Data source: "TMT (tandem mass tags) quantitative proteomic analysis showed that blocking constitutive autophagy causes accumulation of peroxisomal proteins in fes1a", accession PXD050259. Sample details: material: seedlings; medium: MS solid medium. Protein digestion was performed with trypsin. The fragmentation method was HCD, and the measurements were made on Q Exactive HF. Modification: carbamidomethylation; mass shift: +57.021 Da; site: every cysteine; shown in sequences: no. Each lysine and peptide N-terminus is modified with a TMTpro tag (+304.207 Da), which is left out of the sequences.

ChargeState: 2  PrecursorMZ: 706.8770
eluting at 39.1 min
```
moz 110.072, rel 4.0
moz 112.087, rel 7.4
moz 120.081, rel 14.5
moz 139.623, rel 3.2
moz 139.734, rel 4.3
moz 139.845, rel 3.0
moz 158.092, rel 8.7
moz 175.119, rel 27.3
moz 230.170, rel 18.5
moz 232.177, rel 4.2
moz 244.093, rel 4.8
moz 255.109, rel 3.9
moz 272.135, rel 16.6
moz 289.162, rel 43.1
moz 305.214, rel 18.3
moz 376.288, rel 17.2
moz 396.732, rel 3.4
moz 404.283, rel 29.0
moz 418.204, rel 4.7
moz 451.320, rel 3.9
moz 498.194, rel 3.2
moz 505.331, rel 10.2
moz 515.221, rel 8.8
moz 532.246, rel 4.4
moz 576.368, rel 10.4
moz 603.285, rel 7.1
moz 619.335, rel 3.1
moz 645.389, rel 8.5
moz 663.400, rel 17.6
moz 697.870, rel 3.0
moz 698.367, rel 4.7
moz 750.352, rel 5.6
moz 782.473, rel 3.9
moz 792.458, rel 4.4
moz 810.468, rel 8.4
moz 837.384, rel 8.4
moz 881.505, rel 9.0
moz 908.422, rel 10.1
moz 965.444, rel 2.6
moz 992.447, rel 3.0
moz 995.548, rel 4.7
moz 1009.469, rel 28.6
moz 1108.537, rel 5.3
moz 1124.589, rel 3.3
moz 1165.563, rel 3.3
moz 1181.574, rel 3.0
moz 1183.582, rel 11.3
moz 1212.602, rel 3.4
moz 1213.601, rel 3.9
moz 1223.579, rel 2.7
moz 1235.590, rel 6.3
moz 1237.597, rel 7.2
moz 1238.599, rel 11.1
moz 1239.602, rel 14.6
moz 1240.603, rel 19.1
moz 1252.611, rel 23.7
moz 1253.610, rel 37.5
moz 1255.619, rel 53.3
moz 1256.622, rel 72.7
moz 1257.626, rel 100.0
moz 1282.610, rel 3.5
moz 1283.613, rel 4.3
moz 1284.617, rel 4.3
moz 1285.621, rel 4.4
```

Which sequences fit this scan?
1. VTASFANENR [99%]

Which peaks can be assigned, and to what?
| m/z | ion |
|---|---|
| 289.162 | y2 |
| 404.283 | b1 |
| 1009.469 | y9 |
| 175.119 | y1 |
| 305.214 | intact tag |
| 663.400 | b4 |
| 376.288 | a1 |
| 272.135 | y2-NH3 |
| 120.081 | imm. F |
| 576.368 | b3 |
| 505.331 | b2 |
| 908.422 | y8 |
| 881.505 | b6 |
| 515.221 | y4-NH3 |
| 158.092 | y1-NH3 |
| 645.389 | b4-H2O |
| 810.468 | b5 |
| 837.384 | y7 |
| 112.087 | imm. R-NH3 |
| 603.285 | y5 |
| 750.352 | y6 |
| 418.204 | y3 |
| 995.548 | b7 |
| 698.367 | p-NH3++ |
| 792.458 | b5-H2O |
| 532.246 | y4 |
| 782.473 | a5 |
| 1124.589 | b8 |
| 697.870 | p-H2O++ |
| 992.447 | y9-NH3 |

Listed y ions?
y1, y2, y3, y4, y5, y6, y7, y8 and y9.

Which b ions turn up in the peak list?
b1, b2, b3, b4, b5, b6, b7 and b8.

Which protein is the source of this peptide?
Monodehydroascorbate reductase, chloroplastic/mitochondrial (MDAR5, P92947), residues 52 to 61; it is shared, with other genes numbering 3.